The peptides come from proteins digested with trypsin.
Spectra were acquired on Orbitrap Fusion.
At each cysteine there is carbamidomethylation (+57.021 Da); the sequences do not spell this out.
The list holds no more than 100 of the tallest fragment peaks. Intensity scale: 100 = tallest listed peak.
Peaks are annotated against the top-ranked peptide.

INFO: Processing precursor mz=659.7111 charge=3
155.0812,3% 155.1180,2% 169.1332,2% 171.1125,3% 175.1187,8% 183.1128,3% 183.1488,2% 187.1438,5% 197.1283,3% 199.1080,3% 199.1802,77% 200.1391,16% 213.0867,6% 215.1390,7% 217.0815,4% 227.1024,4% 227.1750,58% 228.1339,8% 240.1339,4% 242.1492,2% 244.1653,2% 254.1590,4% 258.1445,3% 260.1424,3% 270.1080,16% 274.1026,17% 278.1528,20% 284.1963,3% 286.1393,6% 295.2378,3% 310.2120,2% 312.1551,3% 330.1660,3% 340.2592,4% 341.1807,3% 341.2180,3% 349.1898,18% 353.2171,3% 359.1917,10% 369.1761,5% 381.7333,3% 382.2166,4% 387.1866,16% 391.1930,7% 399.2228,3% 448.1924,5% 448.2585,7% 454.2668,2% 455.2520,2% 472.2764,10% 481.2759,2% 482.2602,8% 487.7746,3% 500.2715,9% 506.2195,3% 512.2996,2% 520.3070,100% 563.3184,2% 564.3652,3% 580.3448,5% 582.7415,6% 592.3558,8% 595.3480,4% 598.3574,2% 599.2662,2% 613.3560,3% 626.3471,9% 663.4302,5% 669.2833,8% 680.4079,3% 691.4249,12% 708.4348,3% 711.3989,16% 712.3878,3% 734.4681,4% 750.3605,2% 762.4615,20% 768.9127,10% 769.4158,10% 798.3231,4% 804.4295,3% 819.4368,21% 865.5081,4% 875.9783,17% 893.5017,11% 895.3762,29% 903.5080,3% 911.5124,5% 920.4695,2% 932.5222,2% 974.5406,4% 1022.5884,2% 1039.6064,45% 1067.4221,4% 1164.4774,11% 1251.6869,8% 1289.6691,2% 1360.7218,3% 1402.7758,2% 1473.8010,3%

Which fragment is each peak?
| m/z | ion |
|---|---|
| 278.1528 | y_2 +MK |
| 349.1898 | y_3 +A |
| 448.2585 | y_4 +V |
| 1039.6064 | y_9 |
| 520.3070 | y_9 2+ |
| 1251.6869 | y_11 +PD |
| 626.3471 | y_11 2+ |
| 711.3989 | y_13 2+ +GL |
| 768.9127 | y_14 2+ +D |
| 819.4368 | y_15 2+ +T |
| 875.9783 | y_16 2+ +L |
| 932.5222 | y_17 2+ +L |
| 227.1750 | b_2 +LL |
| 340.2592 | b_3 +L |
| 613.3560 | b_6 +TDG |
| 260.1424 | y_2-H2O |
| 1022.5884 | y_9-NH3 |
| 595.3480 | b_6-H2O |
| 708.4348 | b_7-H2O |
| 199.1802 | a_2 |
| 171.1125 | int. GL |
| 187.1438 | int. LT-CO |
| 197.1283 | int. LT-H2O |
| 213.0867 | int. PD |
| 215.1390 | int. LT |
| 217.0815 | int. TD |
| 254.1590 | int. PR |
| 274.1026 | int. TDG |
| 284.1963 | int. IVA |
| 286.1393 | int. DGL |
| 310.2120 | int. PIV |
| 312.1551 | int. LTD-H2O |
| 330.1660 | int. LTD |
| 382.2166 | int. PRQ |
| 387.1866 | int. LTDG |
| 592.3558 | int. PRQPI |
| 691.4249 | int. PRQPIV |
| 769.4158 | y_14 2+ iso1 |

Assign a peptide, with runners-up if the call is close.
1. LLLTDGLPDPRQPIVAMK, 99%
Further peaks fit a co-eluting peptide: NILGTVVLPGDPEYDTDR (3+, m/z 658.67): y_1 175.1187, b_2 228.1339, b_3 341.2180, y_3 391.1930, y_4 506.2195, b_6 598.3574, y_5 669.2833, y_6 798.3231, y_7 895.3762, y_9 1067.4221, y_10 1164.4774